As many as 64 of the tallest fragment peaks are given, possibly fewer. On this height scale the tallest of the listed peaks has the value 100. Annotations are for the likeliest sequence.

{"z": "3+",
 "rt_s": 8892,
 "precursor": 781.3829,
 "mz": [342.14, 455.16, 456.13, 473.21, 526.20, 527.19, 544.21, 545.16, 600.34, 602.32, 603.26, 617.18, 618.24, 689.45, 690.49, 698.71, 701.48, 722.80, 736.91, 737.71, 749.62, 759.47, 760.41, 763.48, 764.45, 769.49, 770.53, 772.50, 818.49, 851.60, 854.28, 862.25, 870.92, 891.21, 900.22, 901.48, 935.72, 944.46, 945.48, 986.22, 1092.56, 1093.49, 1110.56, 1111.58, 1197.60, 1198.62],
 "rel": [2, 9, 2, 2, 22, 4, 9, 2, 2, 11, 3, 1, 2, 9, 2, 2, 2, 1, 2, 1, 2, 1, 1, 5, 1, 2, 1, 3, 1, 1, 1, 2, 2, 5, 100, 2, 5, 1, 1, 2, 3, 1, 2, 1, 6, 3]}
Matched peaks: 602.32 is y3; 689.45 is y4; 900.22 is y16(2+); 935.72 is y17(2+); 473.21 is b4; 544.21 is b5; 698.71 is b14(2+); 870.92 is b18(2+); 891.21 is y16-18(2+); 455.16 is b4-18; 526.20 is b5-18; 456.13 is b4-18 isotope; 527.19 is b5-18 isotope; 545.16 is b5 isotope; 603.26 is y3 isotope; 690.49 is y4 isotope
ID: [Acetyl]-AEETAPPC[Carbamidomethyl]GPVSTGGSLSPEK[TMT6plex] - probable
Molecular formula: C96[13C]4H161N24[15N]O37S
Calculated monoisotopic mass: 2341.1310 Da
Mass error: -1.8 ppm
Share of listed intensity explained: 76%
Bond coverage: 5 of 20
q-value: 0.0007
Precursor neutral mass: 2341.127 Da
Stretches of unproven order: A1-T4, P6-G14, G15-L17, P19-K21

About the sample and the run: Source organism: Rattus norvegicus. Recorded for this sample: strain: Han Wistar (RjHan:WI); time: 12 weeks on diet; diet: CDAA and CSAA animals mixed in one TMT plex. For digestion, trypsin was used. The fragmentation method was CID, and the measurements were made on Orbitrap Fusion Lumos. Fragments were measured at unit resolution, so match them within 0.5 m/z.